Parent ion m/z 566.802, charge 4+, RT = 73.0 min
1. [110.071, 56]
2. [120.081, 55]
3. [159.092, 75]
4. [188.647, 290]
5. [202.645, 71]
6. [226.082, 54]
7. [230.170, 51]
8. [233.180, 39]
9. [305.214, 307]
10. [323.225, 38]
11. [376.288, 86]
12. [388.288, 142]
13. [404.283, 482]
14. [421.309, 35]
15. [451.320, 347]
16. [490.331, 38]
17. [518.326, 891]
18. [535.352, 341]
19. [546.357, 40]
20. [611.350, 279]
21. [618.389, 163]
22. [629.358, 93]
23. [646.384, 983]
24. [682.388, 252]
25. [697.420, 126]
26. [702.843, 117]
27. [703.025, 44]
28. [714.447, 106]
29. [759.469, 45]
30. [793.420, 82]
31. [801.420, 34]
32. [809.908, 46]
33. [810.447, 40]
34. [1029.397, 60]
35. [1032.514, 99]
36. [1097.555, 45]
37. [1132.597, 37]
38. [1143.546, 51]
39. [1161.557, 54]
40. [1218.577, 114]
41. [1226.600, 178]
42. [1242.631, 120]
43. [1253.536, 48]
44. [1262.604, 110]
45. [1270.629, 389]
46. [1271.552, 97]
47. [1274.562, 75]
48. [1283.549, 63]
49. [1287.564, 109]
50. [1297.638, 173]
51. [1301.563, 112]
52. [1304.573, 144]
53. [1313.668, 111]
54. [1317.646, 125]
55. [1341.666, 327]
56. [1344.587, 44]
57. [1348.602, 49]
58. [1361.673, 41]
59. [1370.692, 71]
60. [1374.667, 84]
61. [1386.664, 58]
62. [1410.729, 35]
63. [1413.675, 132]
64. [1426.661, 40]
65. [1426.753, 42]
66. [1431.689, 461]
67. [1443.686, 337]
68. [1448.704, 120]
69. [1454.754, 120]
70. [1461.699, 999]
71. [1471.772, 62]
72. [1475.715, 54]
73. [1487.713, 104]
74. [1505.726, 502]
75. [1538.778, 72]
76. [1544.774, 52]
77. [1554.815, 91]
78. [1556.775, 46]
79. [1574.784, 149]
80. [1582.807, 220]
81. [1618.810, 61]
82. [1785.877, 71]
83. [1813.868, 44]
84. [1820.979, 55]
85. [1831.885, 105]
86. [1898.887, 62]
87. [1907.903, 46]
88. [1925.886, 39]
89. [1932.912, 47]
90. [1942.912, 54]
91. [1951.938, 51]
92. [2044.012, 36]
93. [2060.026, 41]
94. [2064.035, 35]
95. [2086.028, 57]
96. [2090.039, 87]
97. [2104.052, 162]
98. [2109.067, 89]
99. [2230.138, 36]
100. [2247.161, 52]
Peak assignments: y1 (451.320) | y2 (611.350) | y3 (682.388) | y4 (810.447) | y7 (1161.557) | y8 (1262.604) | y9 (1361.673) | y10 (1448.704) | y11 (1505.726) | y12 (1618.810) | y12^2 (809.908) | b1 (404.283) | b2 (518.326) | b3 (646.384) | b4 (759.469) | b9 (1270.629) | b10 (1341.666) | b11 (1454.754) | b12 (1582.807) | b14 (1813.868) | y4-NH3 (793.420) | y7-H2O (1143.546) | y10-NH3 (1431.689) | y11-H2O (1487.713) | b3-NH3 (629.358) | a1 (376.288) | a2 (490.331) | a3 (618.389) | a9 (1242.631) | a10 (1313.668) | a11 (1426.753) | a12 (1554.815) | a14 (1785.877) | p^2 (1132.597) | whole tag (305.214)
Best candidate: (tmtpro)-VNQIGSVTEAIQAC(cam)K(tmtpro) plus a calcium ion in place of two protons (+37.947 Da), site not determined
Confidence in the match: 90%
Other possibilities: none in contention
Protein: Gamma-enolase (Eno2, P07323)
Location: 344-358
Taxon: Rattus norvegicus
Observed mass: 2263.179 Da

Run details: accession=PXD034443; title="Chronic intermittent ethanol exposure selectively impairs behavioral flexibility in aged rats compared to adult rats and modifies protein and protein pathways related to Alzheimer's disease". The sample derives from Rattus norvegicus. Experimental condition: material: hippocampus; time: aged (70 weeks old at start); tmt mix: ethanol gavage and water gavage rats; fraction: 8. Protein cleavage by trypsin. Spectra from Q Exactive HF.